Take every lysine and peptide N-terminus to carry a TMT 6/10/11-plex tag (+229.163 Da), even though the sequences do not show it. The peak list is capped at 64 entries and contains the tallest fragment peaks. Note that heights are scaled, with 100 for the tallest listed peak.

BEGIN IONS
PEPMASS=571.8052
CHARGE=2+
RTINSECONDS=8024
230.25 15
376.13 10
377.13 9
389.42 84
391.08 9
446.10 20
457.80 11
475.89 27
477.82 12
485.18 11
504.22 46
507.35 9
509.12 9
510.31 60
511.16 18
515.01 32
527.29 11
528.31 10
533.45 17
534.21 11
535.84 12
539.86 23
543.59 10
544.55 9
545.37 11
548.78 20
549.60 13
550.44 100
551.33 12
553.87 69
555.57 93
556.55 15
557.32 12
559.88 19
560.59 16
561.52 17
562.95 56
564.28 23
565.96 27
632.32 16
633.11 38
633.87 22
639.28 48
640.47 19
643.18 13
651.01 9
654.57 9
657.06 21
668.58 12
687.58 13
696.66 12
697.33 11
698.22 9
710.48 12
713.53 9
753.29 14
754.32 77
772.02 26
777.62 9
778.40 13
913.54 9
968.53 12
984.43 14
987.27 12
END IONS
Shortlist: {"FFDDLTR": "moderate, 80%", "another sequence or form": "very weak, 20%"}
Annotation: {"y3+ +LTR": 389.42, "y4+ +D": 504.22, "b3+ +FFD": 639.28, "b4+ +D": 754.32, "b6+ +LT": 968.53, "precursor-H2O++": 562.95, "b3+ isotope": 640.47}

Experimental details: The digesting enzyme was trypsin. The peptide ions were fragmented by CID; the mass spectrometer was Orbitrap Fusion Lumos. Fragment masses are of low resolution, good to about 0.5 m/z.